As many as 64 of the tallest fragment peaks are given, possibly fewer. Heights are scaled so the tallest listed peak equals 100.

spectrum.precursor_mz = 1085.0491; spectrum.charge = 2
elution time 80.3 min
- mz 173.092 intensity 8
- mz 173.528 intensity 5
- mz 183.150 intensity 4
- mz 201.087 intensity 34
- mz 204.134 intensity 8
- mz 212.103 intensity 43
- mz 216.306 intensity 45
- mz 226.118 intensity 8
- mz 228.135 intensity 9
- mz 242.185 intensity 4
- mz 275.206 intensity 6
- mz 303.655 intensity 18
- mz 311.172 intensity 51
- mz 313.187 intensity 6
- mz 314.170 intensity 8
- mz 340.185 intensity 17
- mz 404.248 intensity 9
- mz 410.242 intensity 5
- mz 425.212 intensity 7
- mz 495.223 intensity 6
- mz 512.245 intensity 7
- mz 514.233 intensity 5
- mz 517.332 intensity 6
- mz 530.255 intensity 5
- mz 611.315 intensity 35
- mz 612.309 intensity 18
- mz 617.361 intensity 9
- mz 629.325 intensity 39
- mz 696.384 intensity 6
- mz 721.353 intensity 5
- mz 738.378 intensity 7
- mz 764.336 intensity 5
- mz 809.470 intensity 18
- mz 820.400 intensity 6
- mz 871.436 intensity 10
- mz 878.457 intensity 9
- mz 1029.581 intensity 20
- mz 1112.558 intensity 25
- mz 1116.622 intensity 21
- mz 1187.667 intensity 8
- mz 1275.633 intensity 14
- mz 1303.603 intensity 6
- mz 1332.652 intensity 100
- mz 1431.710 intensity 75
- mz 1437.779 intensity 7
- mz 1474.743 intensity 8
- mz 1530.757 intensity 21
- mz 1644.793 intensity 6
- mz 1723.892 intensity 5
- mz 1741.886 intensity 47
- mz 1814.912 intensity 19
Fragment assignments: {"173.092": "a2", "201.087": "b2", "212.103": "int(NP)", "228.135": "int(IN)", "242.185": "int(IK)", "275.206": "y2", "311.172": "int(PNV)", "313.187": "int(NVV)", "314.170": "b3", "410.242": "int(PNVV)", "425.212": "int(NPNV)", "517.332": "y4", "629.325": "y10-H2O(2+)", "721.353": "b7-NH3", "738.378": "b7", "871.436": "y15(2+)", "878.457": "y7", "1112.558": "y9", "1275.633": "y10", "1332.652": "y11", "1431.710": "y12", "1530.757": "y13", "1723.892": "y15-H2O", "1741.886": "y15"}
Call: AEINPNVVGYSFTMEEIKK (prob. 99%)
Mods: none | Precursor mass error: +0.6 ppm | Explained intensity: 62% | Bonds covered: 11 of 18 | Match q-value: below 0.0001 | Observed mass: 2168.084 Da | Order not fixed by the main ion series: A1-E2, P5-N6, S11-F12, T13-E15, E16-I17

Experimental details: The material is from Streptococcus mutans serotype C. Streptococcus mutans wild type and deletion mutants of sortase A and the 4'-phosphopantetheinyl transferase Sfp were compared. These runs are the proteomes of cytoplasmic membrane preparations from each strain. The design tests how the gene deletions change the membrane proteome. The sample: material: cytoplasmic membrane; medium: Terleckyj defined medium; genotype: wild type. The enzyme used for digestion was trypsin. MS used: Q Exactive HF.